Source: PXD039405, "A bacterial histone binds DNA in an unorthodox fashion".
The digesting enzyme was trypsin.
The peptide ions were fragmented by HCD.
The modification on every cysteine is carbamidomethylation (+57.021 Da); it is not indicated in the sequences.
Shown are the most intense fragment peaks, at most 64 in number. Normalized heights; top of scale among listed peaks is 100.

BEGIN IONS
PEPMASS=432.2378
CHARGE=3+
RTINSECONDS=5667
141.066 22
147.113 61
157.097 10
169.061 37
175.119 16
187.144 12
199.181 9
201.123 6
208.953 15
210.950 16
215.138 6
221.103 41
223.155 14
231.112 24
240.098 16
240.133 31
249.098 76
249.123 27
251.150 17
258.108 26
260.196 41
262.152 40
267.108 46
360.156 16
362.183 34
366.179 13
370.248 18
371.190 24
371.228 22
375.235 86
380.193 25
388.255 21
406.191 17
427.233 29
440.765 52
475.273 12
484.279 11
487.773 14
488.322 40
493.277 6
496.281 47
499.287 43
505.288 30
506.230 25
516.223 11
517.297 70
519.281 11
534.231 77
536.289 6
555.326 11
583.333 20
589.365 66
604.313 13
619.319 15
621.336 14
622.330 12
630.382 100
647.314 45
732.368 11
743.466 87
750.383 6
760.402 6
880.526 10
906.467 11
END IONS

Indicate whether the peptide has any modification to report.
No modifications to list.

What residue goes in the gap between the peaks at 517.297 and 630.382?
A gap of 113.085 fits leucine or isoleucine (L/I), residue mass 113.084.

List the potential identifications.
#1 EGVEHLLEQIK (99%)

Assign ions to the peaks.
147.11 y1, 157.10 internal GV, 169.06 b2-H2O, 223.16 internal HL-CO, 240.10 internal EQ-H2O, 249.10 internal EH-H2O, 251.15 internal HL, 258.11 internal EQ, 260.20 y2, 267.11 internal EH, 362.18 internal EHL-H2O, 366.18 internal VEH, 371.19 internal LEQ, 371.23 y3-NH3, 380.19 internal EHL, 388.26 y3, 440.77 y7++, 484.28 internal LLEQ, 493.28 internal EHLL, 496.28 y8-H2O++, 499.29 y4-H2O, 505.29 y8++, 517.30 y4, 534.23 b5-H2O, 583.33 y10++, 630.38 y5, 647.31 b6-H2O, 743.47 y6, 760.40 b7-H2O, 880.53 y7

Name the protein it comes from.
Short-chain dehydrogenase (B9G79_03725, A0A1Z3N5I8, Bdellovibrio bacteriovorus), residues 66 to 76.

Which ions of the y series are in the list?
y1, y2, y3, y4, y5, y6, y7, y8 and y10.

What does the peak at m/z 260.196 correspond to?
For m/z 260.196, the assignment is y2: the last 2 residues (IK), charge 1+.